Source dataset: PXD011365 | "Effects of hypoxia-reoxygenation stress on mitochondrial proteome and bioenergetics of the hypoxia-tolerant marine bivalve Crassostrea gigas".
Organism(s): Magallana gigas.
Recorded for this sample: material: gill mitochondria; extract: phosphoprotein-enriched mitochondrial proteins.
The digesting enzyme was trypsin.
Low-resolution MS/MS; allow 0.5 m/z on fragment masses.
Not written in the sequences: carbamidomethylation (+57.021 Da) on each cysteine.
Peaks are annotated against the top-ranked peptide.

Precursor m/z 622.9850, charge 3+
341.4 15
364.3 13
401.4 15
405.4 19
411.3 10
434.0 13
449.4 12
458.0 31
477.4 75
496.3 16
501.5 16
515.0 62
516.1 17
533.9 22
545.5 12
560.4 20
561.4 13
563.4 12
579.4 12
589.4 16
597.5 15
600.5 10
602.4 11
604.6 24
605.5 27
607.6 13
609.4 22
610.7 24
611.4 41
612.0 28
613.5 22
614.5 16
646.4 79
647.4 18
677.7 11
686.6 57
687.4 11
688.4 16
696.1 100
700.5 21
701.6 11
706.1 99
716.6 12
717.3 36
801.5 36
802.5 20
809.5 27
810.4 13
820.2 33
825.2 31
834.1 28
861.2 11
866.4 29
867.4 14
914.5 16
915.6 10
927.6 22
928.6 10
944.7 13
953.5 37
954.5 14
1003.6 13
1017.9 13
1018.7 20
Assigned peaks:
- y5, 589.4
- y6 +G, 646.4
- y7 +Y, 809.5
- y7^2, 405.4
- y8 +G, 866.4
- y8^2, 434.0
- y9 +S, 953.5
- y10^2 +L, 533.9
- y13^2 +PNL, 696.1
- y15^2 +YL, 834.1
- b3 +LSY, 364.3
- b6 +LPN, 688.4
- b7 +L, 801.5
- b8 +L, 914.5
- b8^2, 458.0
- b9^2 +S, 501.5
- b11^2 +GY, 611.4
- b16^2, 861.2
- y4-18, 411.3
- b4 or y9^2, 477.4
- b7 13C, 802.5
- y7 13C, 810.4
- y8 13C, 867.4
- b8 13C, 915.6
- y9 13C, 954.5
Sequence: LSYLPNLLSGYGCNPAK
Probability: 99%
Share of listed intensity explained: 45%
Bond coverage: 11 of 16
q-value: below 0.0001
Order not fixed by the main ion series: L1-S2, P5-N6, C13-A16